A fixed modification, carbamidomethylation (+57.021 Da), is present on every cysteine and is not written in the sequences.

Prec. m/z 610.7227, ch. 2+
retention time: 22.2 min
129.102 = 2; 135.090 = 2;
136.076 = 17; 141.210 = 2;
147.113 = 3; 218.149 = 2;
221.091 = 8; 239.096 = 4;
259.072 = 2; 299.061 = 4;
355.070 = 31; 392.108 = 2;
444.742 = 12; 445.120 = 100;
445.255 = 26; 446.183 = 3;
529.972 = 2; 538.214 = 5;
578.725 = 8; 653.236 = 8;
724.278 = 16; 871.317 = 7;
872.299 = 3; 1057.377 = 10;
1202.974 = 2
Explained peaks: 129.102 y(1)-H2O | 136.076 Imm-Y | 147.113 y(1) | 218.149 y(2) | 221.091 b(2) | 392.108 int CCA | 538.214 y(4) | 578.725 precursor-CH4SO^2+ | 653.236 y(5) | 724.278 y(6) | 871.317 y(7) | 1057.377 y(9)
Rank 1: YGEM[+15.9949]ADCCAK (almost certain, 99%)
Modifications: oxidation on M4 | Calculated mass: 1219.4308 Da | Error: +0.1 ppm | Explained intensity: 32% | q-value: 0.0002 | Protein: Albumin (ALB, P02768) | Location: 108-117 | Organism: Homo sapiens | Measured neutral mass: 1219.431 Da | Specificity: one end was not made by the enzyme | Order taken from the database: none

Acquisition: Source organism: Homo sapiens. Global proteomics of tracheal aspirate and plasma from intubated extremely premature infants with lung injury, to find the composition and origin of lung fluid proteins and candidate biomarkers of later respiratory outcome. This deposit contains tracheal aspirate and plasma runs from different infants. Experimental condition: material: tracheal aspirate; clinical group: intubated premature infant with lung injury. The proteins underwent trypsin digestion. MS2 spectra: HCD, acquired on Q Exactive.